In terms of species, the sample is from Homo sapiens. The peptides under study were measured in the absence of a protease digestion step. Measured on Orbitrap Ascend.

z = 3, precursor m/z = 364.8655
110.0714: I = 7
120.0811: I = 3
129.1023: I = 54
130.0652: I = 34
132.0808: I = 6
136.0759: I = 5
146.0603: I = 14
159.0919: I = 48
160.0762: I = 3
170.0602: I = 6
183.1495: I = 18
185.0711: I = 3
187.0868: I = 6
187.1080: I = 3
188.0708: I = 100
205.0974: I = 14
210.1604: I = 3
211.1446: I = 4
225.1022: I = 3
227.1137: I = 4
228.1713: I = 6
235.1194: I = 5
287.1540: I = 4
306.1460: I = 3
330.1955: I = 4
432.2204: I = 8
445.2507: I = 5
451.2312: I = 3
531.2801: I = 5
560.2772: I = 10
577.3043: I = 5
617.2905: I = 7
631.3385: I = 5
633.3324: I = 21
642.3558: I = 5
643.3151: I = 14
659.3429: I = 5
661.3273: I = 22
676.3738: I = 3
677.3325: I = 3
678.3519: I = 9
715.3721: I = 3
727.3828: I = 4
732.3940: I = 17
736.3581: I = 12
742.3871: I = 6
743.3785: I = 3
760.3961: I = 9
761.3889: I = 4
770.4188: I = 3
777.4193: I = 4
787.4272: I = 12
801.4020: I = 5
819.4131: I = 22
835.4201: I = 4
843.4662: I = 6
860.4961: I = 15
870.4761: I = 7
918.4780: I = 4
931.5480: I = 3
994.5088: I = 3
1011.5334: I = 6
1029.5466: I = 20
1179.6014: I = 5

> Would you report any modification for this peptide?
No, there is none to report.

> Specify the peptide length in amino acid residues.
A total of 9 residues.

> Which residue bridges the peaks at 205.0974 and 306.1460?
A gap of 101.0486 fits threonine (T), residue mass 101.0477.

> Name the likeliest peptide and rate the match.
KVSTSRQTW [high]

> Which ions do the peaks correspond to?
159.09 -> imm W, 187.09 -> y1-H2O, 205.10 -> y1, 210.16 -> b2-H2O, 211.14 -> b2-NH3, 228.17 -> b2, 306.15 -> y2, 330.20 -> b6(2+), 642.36 -> b6-NH3, 677.33 -> y5, 770.42 -> b7-NH3, 870.48 -> b8-H2O

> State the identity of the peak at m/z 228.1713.
The ion b2 gives the peak at m/z 228.1713; it corresponds to the first 2 residues (KV), charge 1+.

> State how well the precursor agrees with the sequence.
By calculation the m/z is 364.8647, which means an error of +2.1 ppm.

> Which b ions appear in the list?
b2 and b6.